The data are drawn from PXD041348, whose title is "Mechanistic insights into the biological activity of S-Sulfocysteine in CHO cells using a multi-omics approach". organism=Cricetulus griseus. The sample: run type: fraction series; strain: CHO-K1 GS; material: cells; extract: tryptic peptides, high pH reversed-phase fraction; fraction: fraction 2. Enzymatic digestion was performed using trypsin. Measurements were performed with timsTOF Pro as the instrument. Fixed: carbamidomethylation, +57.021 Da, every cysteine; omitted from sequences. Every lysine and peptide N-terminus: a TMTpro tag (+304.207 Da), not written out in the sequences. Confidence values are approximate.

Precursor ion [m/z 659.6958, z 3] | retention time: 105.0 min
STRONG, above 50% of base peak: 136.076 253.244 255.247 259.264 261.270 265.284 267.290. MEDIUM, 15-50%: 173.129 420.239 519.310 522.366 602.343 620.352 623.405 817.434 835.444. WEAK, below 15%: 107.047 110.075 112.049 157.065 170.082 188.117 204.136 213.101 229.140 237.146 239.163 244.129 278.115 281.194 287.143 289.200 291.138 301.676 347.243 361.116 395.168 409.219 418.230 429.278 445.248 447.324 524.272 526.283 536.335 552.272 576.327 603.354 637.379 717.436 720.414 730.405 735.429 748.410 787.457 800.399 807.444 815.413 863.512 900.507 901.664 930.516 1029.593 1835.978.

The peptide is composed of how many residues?
It has 12 residues.

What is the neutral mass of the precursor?
1976.066 Da, the result of (m/z minus 1.00728) times 3.

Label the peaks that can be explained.
| m/z | ion |
|---|---|
| 136.08 | Imm-Y |
| 420.24 | b1 |
| 519.31 | b2 |
| 522.37 | y2 |
| 602.34 | b3-H2O |
| 620.35 | b3 |
| 623.41 | y3 |
| 720.41 | a4 |
| 730.41 | b4-H2O |
| 748.41 | b4 |
| 807.44 | a5 |
| 817.43 | b5-H2O |
| 835.44 | b5 |
| 900.51 | y5 |
| 930.52 | b6-H2O |

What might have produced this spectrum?
#1 DVTQSLENYTAK (high, 99%)